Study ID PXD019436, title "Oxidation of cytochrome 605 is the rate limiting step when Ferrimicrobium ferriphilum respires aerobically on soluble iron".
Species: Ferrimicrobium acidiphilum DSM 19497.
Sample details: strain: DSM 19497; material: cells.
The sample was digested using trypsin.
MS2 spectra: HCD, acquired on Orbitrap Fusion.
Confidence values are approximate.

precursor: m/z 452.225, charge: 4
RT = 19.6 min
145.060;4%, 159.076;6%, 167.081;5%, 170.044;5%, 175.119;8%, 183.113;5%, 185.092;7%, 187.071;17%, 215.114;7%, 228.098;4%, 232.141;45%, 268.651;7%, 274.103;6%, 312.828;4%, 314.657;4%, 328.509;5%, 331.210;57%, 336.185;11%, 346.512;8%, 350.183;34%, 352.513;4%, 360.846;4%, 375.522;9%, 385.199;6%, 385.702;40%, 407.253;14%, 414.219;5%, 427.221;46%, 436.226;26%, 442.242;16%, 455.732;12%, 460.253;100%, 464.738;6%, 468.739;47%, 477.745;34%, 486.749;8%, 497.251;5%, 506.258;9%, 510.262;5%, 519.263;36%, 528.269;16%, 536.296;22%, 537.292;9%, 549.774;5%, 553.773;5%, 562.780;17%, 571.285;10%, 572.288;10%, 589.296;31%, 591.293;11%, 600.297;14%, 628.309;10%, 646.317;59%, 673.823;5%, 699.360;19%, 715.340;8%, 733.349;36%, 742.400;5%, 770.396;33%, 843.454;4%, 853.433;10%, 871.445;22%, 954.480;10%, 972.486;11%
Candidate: RLHEYATTTSGEEVGR, probability 99%
PTMs: none; Formula: C75H120N24O28; Intensity explained: 76%; Bond coverage: 13 of 15; Residues the ladder does not order: R1-H3
Matched peaks: {"460.253": "y_4", "646.317": "y_6", "331.210": "y_3", "427.221": "b_7-H2O^2", "232.141": "y_2", "385.702": "b_6^2", "733.349": "y_7", "350.183": "b_5^2", "477.745": "b_8-H2O^2", "770.396": "b_6", "589.296": "y_5", "436.226": "b_7^2", "871.445": "b_7", "536.296": "b_4", "699.360": "b_5", "187.071": "internal-GE", "442.242": "y_4-H2O", "528.269": "b_9-H2O^2", "600.297": "b_11-H2O^2", "407.253": "b_3", "972.486": "b_8", "954.480": "b_8-H2O", "853.433": "b_7-H2O", "628.309": "y_6-H2O", "571.285": "y_5-H2O", "486.749": "b_8^2", "175.119": "y_1", "715.340": "y_7-H2O", "215.114": "y_2-NH3", "268.651": "b_4^2", "159.076": "internal-GE-CO", "274.103": "internal-SGE", "742.400": "a_6", "673.823": "b_12^2", "314.657": "y_6-H2O^2", "145.060": "internal-SG", "843.454": "a_7"}